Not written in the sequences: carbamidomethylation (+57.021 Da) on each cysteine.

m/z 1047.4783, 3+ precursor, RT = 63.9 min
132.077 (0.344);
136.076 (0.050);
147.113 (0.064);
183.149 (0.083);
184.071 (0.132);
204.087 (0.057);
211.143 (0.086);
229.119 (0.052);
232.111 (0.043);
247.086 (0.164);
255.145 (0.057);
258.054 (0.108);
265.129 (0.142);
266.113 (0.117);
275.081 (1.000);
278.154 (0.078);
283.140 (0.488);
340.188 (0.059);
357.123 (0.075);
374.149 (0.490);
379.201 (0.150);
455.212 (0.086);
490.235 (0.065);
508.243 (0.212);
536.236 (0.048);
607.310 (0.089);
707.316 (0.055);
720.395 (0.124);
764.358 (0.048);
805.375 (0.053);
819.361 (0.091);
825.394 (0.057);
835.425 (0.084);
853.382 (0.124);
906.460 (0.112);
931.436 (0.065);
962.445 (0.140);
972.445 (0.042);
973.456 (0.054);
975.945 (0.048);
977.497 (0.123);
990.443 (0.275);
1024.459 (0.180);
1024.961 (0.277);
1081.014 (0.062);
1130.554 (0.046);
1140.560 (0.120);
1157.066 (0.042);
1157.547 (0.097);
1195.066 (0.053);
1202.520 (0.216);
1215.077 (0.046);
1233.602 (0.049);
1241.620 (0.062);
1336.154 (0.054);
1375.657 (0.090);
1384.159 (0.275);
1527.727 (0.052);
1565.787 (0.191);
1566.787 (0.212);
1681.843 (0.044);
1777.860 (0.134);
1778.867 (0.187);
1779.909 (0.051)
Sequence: NCVPLEDFGGHHPDPNLTYAADLVETMK
How sure: 0.90
Mods: only the fixed ones; Elemental formula: C137H206N36O45S2; Mass error: -7.9 ppm; Explained intensity: 56%; Cleavages seen: 14 of 27; From protein: Phosphoglucomutase-1 (PGM1, P36871); Observed mass: 3139.413 Da
Fragment ions:
- Y immonium, 136.076
- y1, 147.113
- PL-28 internal, 183.149
- PL internal, 211.143
- DL internal, 229.119
- a2, 247.086
- b2-17, 258.054
- b2, 275.081
- y2, 278.154
- PLE internal, 340.188
- b3-17, 357.123
- b3, 374.149
- y3, 379.201
- PLED internal, 455.212
- y4-18, 490.235
- y4, 508.243
- y5, 607.310
- y6, 720.395
- y7, 835.425
- y8, 906.460
- y9, 977.497
- y10, 1140.560
- b22-17^2, 1202.520
- y25^2, 1384.159
- y14, 1565.787
- y14 13C, 1566.787
- y16, 1777.860
- y16 13C, 1778.867

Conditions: Sample organism: Homo sapiens. The sample: clinical group: histologically normal; time: adult; material: monocytes; extract: basic reversed-phase peptide fractionation; method: basic reversed-phase fractionation, LTQ Orbitrap Elite; fraction: 12. The fragments were produced by HCD.